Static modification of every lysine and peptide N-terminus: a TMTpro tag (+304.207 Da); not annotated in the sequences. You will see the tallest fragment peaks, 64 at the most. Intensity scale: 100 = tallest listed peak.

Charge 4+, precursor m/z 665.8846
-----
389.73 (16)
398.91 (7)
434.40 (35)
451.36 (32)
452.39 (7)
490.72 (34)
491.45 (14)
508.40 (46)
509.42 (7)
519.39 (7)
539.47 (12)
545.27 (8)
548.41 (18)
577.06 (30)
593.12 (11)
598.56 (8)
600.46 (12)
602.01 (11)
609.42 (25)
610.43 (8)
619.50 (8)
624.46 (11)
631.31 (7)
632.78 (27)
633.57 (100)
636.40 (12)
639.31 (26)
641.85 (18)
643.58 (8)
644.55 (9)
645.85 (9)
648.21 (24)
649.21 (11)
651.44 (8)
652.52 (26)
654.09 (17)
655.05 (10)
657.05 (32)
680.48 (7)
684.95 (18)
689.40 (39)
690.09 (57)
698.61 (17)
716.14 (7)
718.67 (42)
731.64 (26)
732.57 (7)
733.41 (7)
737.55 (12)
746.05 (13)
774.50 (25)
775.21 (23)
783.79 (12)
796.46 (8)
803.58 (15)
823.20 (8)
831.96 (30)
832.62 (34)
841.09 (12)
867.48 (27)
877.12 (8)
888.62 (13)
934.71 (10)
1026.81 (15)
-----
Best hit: YLASGAIDGIINIFDIATGK (99%)
Modifications: only the fixed ones | Molecular formula: C110[13C]14H200N24[15N]4O35 | Precursor mass error: +0.4 ppm | Matched intensity: 40% | Bonds covered: 14 of 19 | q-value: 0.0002 | Organism: Homo sapiens | Observed mass: 2659.509 Da | Stretches of unproven order: Y1-A3, S4-G5, G9-I10, N12-I13
Fragment assignments: 434.40 -> b6++ or y1-NH3, 451.36 -> y1, 452.39 -> y1 13C, 508.40 -> y2, 509.42 -> y2 13C, 609.42 -> y3, 610.43 -> y3 13C, 624.46 -> a3 or b10-H2O++, 633.57 -> b10++, 652.52 -> b3, 680.48 -> y4, 690.09 -> b11++, 698.61 -> y10++, 783.79 -> y12++, 796.46 -> b5, 803.58 -> b13++, 841.09 -> y13++, 867.48 -> b6, 877.12 -> b14++, 934.71 -> b15++, 1026.81 -> b17++

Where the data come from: This one is from Homo sapiens. Recorded for this sample: strain: HEK293T; material: cultured cells; extract: AHA-labelled newly synthesized proteins, streptavidin enrichment. The enzyme used for digestion was trypsin. The peptide ions were fragmented by CID; the mass spectrometer was Orbitrap Fusion Lumos. Fragment masses are of low resolution, good to about 0.5 m/z.